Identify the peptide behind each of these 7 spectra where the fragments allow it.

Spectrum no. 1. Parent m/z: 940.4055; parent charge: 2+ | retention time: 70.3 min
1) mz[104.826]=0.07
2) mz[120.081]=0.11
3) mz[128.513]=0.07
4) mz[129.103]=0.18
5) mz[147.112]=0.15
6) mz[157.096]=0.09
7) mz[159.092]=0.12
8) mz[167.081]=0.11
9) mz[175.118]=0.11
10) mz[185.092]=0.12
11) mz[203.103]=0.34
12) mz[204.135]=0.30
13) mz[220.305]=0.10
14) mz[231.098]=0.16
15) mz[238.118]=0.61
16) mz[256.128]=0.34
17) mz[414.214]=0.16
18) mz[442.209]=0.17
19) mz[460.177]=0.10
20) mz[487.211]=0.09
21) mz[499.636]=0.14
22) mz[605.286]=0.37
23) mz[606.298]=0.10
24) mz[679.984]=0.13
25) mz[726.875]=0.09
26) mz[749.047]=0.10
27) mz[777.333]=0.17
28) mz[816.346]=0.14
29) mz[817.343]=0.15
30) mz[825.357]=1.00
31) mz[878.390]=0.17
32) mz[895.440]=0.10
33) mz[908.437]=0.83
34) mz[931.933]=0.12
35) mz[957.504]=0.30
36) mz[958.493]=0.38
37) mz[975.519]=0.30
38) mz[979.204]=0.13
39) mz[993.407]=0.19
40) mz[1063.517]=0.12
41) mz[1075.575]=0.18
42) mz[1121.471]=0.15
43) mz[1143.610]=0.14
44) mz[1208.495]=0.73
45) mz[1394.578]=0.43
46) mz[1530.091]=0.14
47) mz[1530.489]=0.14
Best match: TEPSAWSQDTGDANTN[Deamidated]GK, probability 0.90; or TEPSAWSQDTGDAN[Deamidated]TNGK, probability 0.10
Localization is not certain.
PTMs: deamidation on N16; Organism: Homo sapiens
Explained peaks under the best match: 129.103 = y1-H2O, 147.112 = y1, 157.096 = int(PS-CO), 159.092 = imm W, 167.081 = int(PS-H2O), 185.092 = int(PS), 203.103 = a2, 204.135 = y2, 231.098 = b2, 238.118 = int(PSA-H2O), 256.128 = int(PSA), 442.209 = int(PSAW), 605.286 = y6, 777.333 = y8, 816.346 = y16-H2O 2+, 825.357 = y16 2+, 878.390 = y9, 993.407 = y10, 1121.471 = y11, 1208.495 = y12, 1394.578 = y13

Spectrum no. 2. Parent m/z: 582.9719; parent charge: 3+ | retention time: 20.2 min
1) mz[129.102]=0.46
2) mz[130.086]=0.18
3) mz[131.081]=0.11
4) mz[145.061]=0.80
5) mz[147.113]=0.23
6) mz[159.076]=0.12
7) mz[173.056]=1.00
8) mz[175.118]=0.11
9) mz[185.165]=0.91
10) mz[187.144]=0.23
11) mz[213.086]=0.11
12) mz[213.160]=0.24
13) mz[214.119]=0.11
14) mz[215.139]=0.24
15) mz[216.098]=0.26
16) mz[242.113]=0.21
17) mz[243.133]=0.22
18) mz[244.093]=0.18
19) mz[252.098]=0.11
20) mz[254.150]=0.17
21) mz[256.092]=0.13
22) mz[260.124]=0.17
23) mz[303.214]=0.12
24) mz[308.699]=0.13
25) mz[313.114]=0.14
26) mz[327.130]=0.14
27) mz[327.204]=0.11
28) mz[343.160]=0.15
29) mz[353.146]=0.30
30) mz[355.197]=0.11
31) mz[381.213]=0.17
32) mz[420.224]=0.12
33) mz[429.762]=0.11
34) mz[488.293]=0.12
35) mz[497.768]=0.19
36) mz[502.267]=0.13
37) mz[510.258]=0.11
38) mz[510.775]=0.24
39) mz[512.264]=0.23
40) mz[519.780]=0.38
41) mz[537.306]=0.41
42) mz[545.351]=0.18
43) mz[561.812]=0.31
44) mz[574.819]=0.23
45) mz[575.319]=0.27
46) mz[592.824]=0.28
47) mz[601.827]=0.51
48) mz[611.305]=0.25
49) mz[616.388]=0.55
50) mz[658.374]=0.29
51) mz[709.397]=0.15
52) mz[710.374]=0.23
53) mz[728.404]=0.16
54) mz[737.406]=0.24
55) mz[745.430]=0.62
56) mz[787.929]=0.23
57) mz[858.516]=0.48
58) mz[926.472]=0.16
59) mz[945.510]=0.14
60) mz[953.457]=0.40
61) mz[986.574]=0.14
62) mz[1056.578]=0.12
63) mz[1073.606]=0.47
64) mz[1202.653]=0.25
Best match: [Carbamyl]-ETGTLESQLEANKRK, probability 0.99
PTMs: carbamylation on the N-terminus; Organism: Homo sapiens
Explained peaks: 129.102 = y1-H2O, 130.086 = y1-NH3, 131.081 = int(TG-CO), 145.061 = a1, 147.113 = y1, 159.076 = int(TG), 173.056 = b1, 187.144 = int(TL-CO), 215.139 = int(TL), 216.098 = int(SQ), 242.113 = int(TGT-H2O), 243.133 = int(LE), 256.092 = b2-H2O, 260.124 = int(TGT), 303.214 = y2, 308.699 = y5 2+, 313.114 = b3-H2O, 429.762 = y7 2+, 537.306 = y9 2+, 545.351 = y4, 592.824 = y10-H2O 2+, 601.827 = y10 2+, 616.388 = y5, 658.374 = y11 2+, 728.404 = y6-NH3, 737.406 = y13 2+, 745.430 = y6, 787.929 = y14 2+, 858.516 = y7, 986.574 = y8, 1056.578 = y9-NH3, 1073.606 = y9, 1202.653 = y10

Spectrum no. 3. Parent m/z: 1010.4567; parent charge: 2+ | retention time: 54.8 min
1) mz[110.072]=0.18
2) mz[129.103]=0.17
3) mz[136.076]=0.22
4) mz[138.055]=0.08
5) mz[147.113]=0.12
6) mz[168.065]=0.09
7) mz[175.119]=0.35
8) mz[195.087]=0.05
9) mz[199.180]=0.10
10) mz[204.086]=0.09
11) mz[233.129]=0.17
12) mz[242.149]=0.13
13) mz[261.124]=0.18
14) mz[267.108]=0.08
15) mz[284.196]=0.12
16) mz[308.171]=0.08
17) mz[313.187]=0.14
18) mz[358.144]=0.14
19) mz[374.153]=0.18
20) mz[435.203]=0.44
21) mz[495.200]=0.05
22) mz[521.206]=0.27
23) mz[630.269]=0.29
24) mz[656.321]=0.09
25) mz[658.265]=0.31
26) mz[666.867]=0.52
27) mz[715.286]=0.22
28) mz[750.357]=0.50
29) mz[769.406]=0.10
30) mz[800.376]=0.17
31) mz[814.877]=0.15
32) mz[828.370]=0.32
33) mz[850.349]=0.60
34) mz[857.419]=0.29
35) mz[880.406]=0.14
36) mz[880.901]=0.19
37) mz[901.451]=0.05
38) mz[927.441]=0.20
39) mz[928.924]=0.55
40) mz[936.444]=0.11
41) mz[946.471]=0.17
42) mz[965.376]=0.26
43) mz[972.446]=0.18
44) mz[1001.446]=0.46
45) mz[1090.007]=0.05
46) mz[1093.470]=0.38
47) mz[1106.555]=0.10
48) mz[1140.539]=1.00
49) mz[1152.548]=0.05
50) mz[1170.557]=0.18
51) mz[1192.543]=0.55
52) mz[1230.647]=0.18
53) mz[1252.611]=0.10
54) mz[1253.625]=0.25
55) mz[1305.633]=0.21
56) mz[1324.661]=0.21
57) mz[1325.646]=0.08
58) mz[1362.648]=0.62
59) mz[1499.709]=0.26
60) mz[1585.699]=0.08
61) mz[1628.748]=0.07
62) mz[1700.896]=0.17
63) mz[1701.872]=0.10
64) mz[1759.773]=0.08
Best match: YPMEHGIVKDWNDMER, probability 0.99
PTMs: none; Organism: Homo sapiens
Explained peaks: 110.072 = imm H, 136.076 = imm Y, 175.119 = y1, 195.087 = int(HG), 233.129 = a2, 261.124 = b2, 267.108 = int(EH), 308.171 = int(HGI), 358.144 = int(PME), 374.153 = b3-H2O, 435.203 = y3, 495.200 = int(PMEH), 521.206 = b4, 630.269 = a5, 658.265 = b5, 715.286 = b6, 750.357 = y12 2+, 800.376 = a7, 814.877 = y13 2+, 828.370 = b7, 850.349 = y6, 880.406 = y14 2+, 880.901 = y14 2+ M+1, 927.441 = b8, 928.924 = y15 2+, 965.376 = y7, 1001.446 = precursor-H2O 2+, 1093.470 = y8, 1152.548 = b10-H2O, 1170.557 = b10, 1192.543 = y9, 1305.633 = y10, 1362.648 = y11, 1499.709 = y12, 1585.699 = b13, 1628.748 = y13, 1759.773 = y14

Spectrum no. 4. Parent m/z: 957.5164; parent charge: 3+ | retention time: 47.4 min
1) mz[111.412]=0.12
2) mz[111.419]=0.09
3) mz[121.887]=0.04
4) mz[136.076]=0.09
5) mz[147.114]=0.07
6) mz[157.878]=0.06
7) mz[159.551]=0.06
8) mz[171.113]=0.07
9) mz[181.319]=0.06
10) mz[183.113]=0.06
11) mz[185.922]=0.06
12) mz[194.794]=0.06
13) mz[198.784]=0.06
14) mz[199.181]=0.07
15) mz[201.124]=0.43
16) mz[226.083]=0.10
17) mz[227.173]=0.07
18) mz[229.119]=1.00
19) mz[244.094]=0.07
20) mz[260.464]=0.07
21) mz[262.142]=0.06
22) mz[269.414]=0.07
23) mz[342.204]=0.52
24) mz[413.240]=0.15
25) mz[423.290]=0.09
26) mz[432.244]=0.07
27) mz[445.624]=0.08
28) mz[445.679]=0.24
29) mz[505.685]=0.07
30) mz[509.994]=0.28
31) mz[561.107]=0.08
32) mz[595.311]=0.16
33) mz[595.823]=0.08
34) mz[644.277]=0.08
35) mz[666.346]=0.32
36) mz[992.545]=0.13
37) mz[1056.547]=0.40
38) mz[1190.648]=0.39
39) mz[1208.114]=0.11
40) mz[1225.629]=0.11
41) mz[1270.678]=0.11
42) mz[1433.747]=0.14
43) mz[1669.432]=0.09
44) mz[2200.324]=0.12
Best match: DAGQISGLN[Deamidated]VLRVINEPTAAALAYGLDK, probability 0.45; or DAGQ[Deamidated]ISGLNVLRVINEPTAAALAYGLDK, probability 0.35; or DAGQISGLNVLRVIN[Deamidated]EPTAAALAYGLDK, probability 0.10
Localization is not certain.
Organism: Homo sapiens
Explained peaks under the best match: 136.076 = imm Y, 147.114 = y1, 226.083 = b3-H2O, 244.094 = b3, 262.142 = y2, 432.244 = y4, 595.311 = y5, 595.823 = y12 2+, 666.346 = y6, 992.545 = y10, 1190.648 = y12, 1433.747 = y14

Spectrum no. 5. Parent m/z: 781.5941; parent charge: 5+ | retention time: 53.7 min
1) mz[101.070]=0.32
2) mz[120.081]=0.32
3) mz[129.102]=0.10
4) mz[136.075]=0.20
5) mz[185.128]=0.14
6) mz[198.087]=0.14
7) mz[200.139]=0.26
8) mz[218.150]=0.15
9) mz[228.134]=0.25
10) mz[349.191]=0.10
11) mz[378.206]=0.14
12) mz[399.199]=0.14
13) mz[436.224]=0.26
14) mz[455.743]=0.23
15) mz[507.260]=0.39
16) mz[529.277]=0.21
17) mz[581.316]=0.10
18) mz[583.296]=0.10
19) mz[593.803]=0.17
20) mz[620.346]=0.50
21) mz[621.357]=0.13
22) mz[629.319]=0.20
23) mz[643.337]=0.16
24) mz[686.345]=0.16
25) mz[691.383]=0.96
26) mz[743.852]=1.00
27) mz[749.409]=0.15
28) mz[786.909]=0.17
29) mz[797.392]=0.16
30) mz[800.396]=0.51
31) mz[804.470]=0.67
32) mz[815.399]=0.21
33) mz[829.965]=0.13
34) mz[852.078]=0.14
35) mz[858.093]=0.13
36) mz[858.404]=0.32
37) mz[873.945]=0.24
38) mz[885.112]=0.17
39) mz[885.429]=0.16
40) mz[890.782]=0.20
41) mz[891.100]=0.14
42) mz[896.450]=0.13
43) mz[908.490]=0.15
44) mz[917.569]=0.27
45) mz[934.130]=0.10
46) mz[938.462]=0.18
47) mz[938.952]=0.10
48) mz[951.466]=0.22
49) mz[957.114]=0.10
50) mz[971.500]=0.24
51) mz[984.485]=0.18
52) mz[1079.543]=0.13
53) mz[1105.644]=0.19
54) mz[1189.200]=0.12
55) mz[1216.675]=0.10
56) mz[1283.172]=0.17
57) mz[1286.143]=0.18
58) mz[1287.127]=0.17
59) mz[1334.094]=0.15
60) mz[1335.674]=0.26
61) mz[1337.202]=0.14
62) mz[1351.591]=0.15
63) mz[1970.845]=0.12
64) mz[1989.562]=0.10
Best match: YGVKPHDIFEANDLFENTNHTQVQSTLLALASMAK with an M+1 precursor, probability 0.70; or YGVKPHDIFEANDLFENTN[Deamidated]HTQVQSTLLALASMAK, probability 0.05; or YGVKPHDIFEANDLFENTNHTQ[Deamidated]VQSTLLALASMAK, probability 0.05
Explained peaks under the best match: 101.070 = imm Q, 120.081 = imm F, 129.102 = y1-H2O, 136.075 = imm Y, 185.128 = int(LA), 200.139 = y2-H2O, 218.150 = y2, 228.134 = int(QV), 349.191 = y3, 399.199 = b7 2+, 436.224 = y4, 455.743 = b8 2+, 507.260 = y5, 529.277 = b9 2+, 593.803 = b10 2+, 620.346 = y6, 629.319 = b11 2+, 686.345 = b12 2+, 691.383 = y7, 743.852 = b13 2+, 797.392 = b7, 800.396 = b14 2+, 804.470 = y8, 938.462 = b16 2+, 1105.644 = y11, 1216.675 = y12-NH3

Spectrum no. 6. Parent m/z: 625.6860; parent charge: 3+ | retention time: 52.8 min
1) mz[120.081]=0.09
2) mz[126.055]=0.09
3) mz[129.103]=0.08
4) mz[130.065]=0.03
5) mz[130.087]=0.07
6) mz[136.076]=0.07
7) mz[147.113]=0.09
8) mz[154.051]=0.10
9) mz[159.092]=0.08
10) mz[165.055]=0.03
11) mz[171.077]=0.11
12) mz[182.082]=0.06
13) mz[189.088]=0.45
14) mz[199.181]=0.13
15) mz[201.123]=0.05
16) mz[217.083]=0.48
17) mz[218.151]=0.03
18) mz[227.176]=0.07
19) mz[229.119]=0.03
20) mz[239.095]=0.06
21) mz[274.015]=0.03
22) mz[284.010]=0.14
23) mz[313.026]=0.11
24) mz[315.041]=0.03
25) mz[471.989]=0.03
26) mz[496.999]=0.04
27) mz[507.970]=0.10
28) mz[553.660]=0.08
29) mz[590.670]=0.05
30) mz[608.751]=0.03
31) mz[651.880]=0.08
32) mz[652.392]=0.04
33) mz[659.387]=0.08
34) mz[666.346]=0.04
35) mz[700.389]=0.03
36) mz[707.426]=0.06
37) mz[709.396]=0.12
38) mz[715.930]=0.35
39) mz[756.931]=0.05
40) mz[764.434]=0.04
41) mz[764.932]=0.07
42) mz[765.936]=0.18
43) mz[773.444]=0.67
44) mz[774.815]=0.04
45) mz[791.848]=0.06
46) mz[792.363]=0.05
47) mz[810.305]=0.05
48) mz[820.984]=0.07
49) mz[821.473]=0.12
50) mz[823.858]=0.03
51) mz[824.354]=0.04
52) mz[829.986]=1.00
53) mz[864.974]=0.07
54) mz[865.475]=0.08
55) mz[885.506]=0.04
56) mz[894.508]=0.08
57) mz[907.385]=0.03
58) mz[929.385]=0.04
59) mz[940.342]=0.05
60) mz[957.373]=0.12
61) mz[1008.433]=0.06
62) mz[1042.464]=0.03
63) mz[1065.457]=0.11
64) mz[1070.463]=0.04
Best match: SEIDLLNIRREFIEK, probability 0.90
PTMs: none; Organism: Homo sapiens
Explained peaks: 120.081 = imm F, 129.103 = y1-H2O, 130.087 = y1-NH3, 147.113 = y1, 189.088 = a2, 199.181 = int(LL-CO), 201.123 = int(ID-CO), 217.083 = b2, 227.176 = int(LL), 229.119 = int(ID), 553.660 = y13 3+, 659.387 = y10 2+, 715.930 = y11 2+, 764.434 = y12-H2O 2+, 764.932 = y12-NH3 2+, 773.444 = y12 2+, 820.984 = y13-H2O 2+, 821.473 = y13-NH3 2+, 829.986 = y13 2+, 864.974 = b14 2+, 865.475 = b14 2+ M+1, 885.506 = y14-H2O 2+, 894.508 = y14 2+

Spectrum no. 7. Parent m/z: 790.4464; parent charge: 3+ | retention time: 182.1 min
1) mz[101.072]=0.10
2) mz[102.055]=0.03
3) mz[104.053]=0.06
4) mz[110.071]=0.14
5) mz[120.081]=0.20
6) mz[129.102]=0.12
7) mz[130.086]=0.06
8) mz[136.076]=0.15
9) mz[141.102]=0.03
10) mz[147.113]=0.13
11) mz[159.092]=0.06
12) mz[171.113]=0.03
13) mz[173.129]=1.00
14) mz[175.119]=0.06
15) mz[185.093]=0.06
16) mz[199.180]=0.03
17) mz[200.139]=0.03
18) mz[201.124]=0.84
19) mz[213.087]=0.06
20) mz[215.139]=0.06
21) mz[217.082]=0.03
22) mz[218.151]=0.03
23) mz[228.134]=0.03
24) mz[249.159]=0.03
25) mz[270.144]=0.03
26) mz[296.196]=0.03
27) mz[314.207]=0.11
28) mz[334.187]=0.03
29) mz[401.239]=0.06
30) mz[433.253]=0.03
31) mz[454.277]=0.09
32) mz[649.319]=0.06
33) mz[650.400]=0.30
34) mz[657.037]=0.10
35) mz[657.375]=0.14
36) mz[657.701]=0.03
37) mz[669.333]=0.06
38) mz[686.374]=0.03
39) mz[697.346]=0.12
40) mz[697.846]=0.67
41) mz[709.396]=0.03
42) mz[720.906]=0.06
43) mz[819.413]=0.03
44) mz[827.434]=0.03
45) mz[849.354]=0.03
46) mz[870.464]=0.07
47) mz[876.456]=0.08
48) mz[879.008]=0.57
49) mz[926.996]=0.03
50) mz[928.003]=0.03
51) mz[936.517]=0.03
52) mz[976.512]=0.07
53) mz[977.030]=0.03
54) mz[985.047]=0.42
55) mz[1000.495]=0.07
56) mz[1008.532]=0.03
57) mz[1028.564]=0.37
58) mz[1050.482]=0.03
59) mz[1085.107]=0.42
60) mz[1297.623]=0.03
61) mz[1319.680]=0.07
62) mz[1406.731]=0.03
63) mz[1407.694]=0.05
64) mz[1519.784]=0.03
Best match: TVISPDPNLRIDEVAVPVHVAK, probability 0.90
PTMs: none; Organism: Homo sapiens
Explained peaks: 102.055 = imm E, 110.071 = imm H, 129.102 = y1-H2O, 130.086 = y1-NH3, 147.113 = y1, 171.113 = int(VA), 173.129 = a2, 185.093 = int(SP), 200.139 = y2-H2O, 201.124 = b2, 213.087 = int(PD), 218.151 = y2, 228.134 = int(NL), 296.196 = b3-H2O, 314.207 = b3, 334.187 = int(PVH), 401.239 = b4, 433.253 = int(VPVH), 454.277 = y4, 650.400 = y6, 709.396 = int(PNLRID), 879.008 = y16 2+, 928.003 = y17-NH3 2+, 936.517 = y17 2+, 985.047 = y18 2+, 1028.564 = y19 2+, 1085.107 = y20 2+

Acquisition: Species sampled: Homo sapiens. Digest: trypsin. The method of fragmentation was HCD.